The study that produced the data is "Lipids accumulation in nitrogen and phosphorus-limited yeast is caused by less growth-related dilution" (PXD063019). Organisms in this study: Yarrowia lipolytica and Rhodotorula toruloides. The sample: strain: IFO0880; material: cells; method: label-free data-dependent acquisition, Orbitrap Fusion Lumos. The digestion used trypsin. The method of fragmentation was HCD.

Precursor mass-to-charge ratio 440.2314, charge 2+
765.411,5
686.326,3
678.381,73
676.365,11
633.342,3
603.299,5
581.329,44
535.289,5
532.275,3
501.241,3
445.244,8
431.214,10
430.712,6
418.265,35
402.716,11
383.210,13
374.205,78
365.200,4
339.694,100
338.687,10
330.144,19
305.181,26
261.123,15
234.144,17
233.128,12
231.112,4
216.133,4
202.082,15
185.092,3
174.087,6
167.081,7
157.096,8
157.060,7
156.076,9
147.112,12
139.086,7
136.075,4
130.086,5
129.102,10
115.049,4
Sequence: GGSPYIASK
Match confidence: confident, 99%
Modifications: none | Elemental formula: C39H62N10O13 | Bond coverage: 7 of 8 | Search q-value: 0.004 | Precursor neutral mass: 878.448 Da
Peak annotations:
115.05  b(2)
129.10  y(1)-H2O
130.09  y(1)-NH3
136.08  immonium Y
147.11  y(1)
157.10  internal SP-CO
167.08  internal SP-H2O
174.09  a(3)
185.09  internal SP
202.08  b(3)
216.13  y(2)-H2O
233.13  internal PY-CO
234.14  y(2)
261.12  internal PY
305.18  y(3)
339.69  y(6)²⁺
374.21  y(7)-H2O²⁺
383.21  y(7)²⁺
402.72  y(8)-H2O²⁺
418.27  y(4)
445.24  internal PYIA
532.28  internal PYIAS
581.33  y(5)
678.38  y(6)
765.41  y(7)